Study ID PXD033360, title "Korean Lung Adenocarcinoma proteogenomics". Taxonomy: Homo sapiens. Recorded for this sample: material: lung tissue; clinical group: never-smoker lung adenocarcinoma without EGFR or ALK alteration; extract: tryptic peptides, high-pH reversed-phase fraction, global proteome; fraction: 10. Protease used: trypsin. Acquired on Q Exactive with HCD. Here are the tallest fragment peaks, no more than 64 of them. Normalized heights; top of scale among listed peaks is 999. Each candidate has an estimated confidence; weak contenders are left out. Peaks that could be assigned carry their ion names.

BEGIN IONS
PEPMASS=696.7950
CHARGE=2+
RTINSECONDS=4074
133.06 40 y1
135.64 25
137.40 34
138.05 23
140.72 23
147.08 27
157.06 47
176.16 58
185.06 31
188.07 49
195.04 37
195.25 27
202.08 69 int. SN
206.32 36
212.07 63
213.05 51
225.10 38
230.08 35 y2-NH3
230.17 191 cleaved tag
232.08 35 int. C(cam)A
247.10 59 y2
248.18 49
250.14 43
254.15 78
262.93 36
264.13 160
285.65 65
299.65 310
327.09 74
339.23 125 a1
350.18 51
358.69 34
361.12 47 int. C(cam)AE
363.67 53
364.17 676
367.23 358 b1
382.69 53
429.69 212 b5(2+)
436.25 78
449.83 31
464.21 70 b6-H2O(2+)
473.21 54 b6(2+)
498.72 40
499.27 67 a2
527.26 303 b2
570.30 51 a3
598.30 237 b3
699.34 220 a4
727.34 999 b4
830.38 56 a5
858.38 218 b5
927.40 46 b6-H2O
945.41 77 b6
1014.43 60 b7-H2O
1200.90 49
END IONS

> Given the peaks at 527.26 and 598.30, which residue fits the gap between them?
Measured gap 71.04 versus residue mass 71.04: a match to alanine (A).

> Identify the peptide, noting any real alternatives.
(tmt)-HC(cam)AEMSSNNN
Match confidence: confident, 99%
Runners-up: none found